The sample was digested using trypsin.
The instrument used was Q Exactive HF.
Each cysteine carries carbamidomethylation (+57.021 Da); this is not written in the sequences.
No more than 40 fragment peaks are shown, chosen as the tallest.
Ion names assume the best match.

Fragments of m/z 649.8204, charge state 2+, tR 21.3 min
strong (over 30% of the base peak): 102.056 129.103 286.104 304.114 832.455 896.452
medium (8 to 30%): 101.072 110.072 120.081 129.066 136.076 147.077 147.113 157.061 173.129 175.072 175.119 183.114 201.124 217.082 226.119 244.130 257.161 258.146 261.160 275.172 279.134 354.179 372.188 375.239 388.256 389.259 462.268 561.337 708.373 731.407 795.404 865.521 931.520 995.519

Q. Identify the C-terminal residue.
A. It is arginine (R).

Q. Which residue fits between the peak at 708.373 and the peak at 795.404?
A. It works out to 87.031, which fits serine (S) (residue mass 87.032).

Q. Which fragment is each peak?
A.
- y1 +R, 175.119
- y3 +SI, 375.239
- y4 +S, 462.268
- y5 +V, 561.337
- y6 +M[Oxidation], 708.373
- y7 +S, 795.404
- y8 +T, 896.452
- y9 +V, 995.519
- b2 +SS, 175.072
- b3 +E, 304.114
- y7-CH4SO, 731.407
- y8-CH4SO, 832.455
- y9-CH4SO, 931.520
- b2-H2O, 157.061
- b3-H2O, 286.104
- a2, 147.077
- imm(E), 102.056

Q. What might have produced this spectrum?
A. SSEVTSM[Oxidation]VSSIR [99%]

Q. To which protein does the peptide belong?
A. Vitellogenin A (VgA, A0A1L5LBJ0, Locusta migratoria), residues 320 to 331.